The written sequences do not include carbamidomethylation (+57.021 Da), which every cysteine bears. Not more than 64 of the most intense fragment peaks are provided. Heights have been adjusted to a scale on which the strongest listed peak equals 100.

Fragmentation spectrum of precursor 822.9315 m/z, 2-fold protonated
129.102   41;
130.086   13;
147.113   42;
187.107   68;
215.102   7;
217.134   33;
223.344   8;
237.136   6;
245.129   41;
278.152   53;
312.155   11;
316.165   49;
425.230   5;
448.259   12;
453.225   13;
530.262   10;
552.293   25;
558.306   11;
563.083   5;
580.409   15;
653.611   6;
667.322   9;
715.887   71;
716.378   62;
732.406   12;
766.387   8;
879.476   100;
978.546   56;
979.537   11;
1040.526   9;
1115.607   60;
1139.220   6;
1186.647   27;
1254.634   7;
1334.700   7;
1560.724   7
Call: DVPFAHVFGNLGLMK
Reliability: secure
Modified residues: none | Molecular formula: C77H117N19O19S | Theoretical neutral mass: 1643.8494 Da | Mass error: -0.6 ppm | Cleavages seen: 11 of 14 | Protein match: DNA double-strand break repair protein Mre11 (mre11, A0A060HH86) | Protein positions: 92-106 | Taxon: Nitrososphaera viennensis | Residues whose order the peaks leave open: D1-V2, G9-L11
Fragment assignments:
879.476,y8
715.887,y13 2+
187.107,a2
1115.607,y10
978.546,y9
278.152,y2
316.165,int(PFA)
147.113,y1
129.102,y1-H2O
245.129,int(PF)
217.134,int(PF-CO)
1186.647,y11
552.293,int(PFAHV)
453.225,int(PFAH)
130.086,y1-NH3
732.406,y7
448.259,y4
558.306,y10 2+
312.155,b3
530.262,b5
667.322,b6
766.387,b7
1254.634,b12
215.102,b2
237.136,int(HV)

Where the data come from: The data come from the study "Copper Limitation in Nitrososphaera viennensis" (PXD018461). The biological source of the sample is Nitrososphaera viennensis EN76. The sample: strain: EN76; material: cells; treatment: copper limitation (TETA chelator); time: 13 days; extract: TRIzol protein extract. Enzyme: trypsin. The instrument used was Q Exactive Plus. The peak lists were processed by MaxQuant, which moves fragments of known charge to their 1+ m/z.